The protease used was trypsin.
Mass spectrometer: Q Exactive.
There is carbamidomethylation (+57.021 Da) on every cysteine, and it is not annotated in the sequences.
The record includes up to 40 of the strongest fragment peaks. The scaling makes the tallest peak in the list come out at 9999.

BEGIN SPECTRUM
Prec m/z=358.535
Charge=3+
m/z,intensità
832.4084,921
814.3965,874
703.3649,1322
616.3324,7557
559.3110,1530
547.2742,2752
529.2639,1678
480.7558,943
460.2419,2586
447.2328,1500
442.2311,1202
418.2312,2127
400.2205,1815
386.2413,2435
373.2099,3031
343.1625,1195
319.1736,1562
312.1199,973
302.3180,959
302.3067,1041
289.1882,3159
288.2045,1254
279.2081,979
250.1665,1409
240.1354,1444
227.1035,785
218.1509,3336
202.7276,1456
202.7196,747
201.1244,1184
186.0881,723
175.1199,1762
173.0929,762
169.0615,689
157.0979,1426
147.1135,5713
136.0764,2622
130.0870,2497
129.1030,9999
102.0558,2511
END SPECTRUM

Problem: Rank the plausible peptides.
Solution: IKEGVEEAAK 0.99

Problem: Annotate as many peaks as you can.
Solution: 129.1030: y1-H2O, 147.1135: y1, 218.1509: y2, 289.1882: y3, 547.2742: y5, 102.0558: imm(E), 130.0870: y1-NH3, 418.2312: y4, 400.2205: y4-H2O, 529.2639: y5-H2O, 703.3649: y7, 201.1244: y2-NH3, 480.7558: y9^2+, 832.4084: y8, 814.3965: y8-H2O

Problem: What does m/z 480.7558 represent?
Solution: At m/z 480.7558 the ion is y9^2+, which denotes the last 9 residues (KEGVEEAAK), charge 2+.

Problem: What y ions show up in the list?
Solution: y1, y2, y3, y4, y5, y7, y8 and y9.